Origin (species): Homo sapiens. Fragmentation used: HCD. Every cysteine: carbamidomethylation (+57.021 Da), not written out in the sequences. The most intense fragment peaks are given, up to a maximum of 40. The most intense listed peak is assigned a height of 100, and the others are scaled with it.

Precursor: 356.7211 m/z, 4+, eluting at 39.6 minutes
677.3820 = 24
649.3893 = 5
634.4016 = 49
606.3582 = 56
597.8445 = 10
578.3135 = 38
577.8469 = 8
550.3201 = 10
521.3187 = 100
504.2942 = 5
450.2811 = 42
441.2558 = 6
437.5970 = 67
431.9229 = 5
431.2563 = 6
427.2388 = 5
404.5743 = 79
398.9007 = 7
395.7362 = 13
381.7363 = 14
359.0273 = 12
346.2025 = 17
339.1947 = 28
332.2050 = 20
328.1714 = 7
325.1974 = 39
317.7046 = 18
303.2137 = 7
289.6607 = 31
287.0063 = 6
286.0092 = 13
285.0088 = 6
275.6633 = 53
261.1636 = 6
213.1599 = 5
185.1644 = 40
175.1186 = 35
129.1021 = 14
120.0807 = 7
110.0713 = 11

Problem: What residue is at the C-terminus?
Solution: It is arginine (R).

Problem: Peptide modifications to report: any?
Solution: No.

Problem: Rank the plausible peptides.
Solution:
* LVGNRLHLAFKR - 0.98

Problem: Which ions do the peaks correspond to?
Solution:
m/z 175.1186: y1
m/z 303.2137: y2
m/z 450.2811: y3
m/z 521.3187: y4
m/z 261.1636: y4 2+
m/z 634.4016: y5
m/z 317.7046: y5 2+
m/z 577.8469: y9 2+
m/z 606.3582: y10 2+
m/z 404.5743: y10 3+
m/z 437.5970: y11 3+
m/z 213.1599: b2
m/z 395.7362: b7 2+
m/z 504.2942: y4-NH3
m/z 597.8445: y10-NH3 2+
m/z 185.1644: a2
m/z 328.1714: int(GNR)
m/z 427.2388: int(VGNR)
m/z 441.2558: int(GNRL)
m/z 110.0713: Imm-H
m/z 120.0807: Imm-F

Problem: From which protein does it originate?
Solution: Ras-related protein Rab-40A (RAB40A, Q8WXH6), residues 123 to 134; number of other genes with the same peptide: 3.

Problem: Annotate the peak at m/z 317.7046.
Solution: At m/z 317.7046: y5 2+, corresponding to the last 5 residues (LAFKR), charge 2+.